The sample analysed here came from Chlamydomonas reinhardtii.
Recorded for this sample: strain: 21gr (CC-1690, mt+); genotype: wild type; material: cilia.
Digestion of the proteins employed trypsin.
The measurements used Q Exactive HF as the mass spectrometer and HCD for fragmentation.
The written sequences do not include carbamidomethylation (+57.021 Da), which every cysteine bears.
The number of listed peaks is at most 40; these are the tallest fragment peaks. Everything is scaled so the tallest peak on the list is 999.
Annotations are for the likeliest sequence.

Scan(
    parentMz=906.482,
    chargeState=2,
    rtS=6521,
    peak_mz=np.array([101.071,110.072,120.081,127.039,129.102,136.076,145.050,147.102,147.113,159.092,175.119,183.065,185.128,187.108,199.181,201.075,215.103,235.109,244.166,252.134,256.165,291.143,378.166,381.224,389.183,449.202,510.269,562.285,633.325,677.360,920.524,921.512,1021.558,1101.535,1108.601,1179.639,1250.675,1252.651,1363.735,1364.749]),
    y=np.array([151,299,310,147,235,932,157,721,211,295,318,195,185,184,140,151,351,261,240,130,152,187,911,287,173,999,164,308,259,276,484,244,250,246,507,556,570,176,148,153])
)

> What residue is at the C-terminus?
K = lysine.

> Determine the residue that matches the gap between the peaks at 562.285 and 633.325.
The match is alanine (A): gap 71.040, residue mass 71.037.

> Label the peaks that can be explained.
147.113 [y1 +K]; 244.166 [y2 +P]; 381.224 [y3 +H]; 510.269 [y4 +E]; 920.524 [y8]; 1108.601 [y10 +ST]; 1179.639 [y11 +A]; 1250.675 [y12 +A]; 215.103 [b2 +DV]; 378.166 [b3 +Y]; 449.202 [b4 +A]; 562.285 [b5 +L]; 633.325 [b6 +A]; 129.102 [y1-H2O]; 187.108 [a2]; 185.128 [int AL]; 235.109 [int YA]; 256.165 [int ALA]; 677.360 [int PVTLEH]; 110.072 [imm H]; 136.076 [imm Y]

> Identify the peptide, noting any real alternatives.
DVYALAASTPVTLEHPK, almost certain

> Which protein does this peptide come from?
arginine--tRNA ligase (CHLRE_03g143887v5, A0A2K3DV46), residues 497 to 513.

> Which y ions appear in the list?
y1, y2, y3, y4, y8, y10, y11 and y12.

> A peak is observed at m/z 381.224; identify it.
For m/z 381.224, the assignment is y3: the last 3 residues (HPK), charge 1+.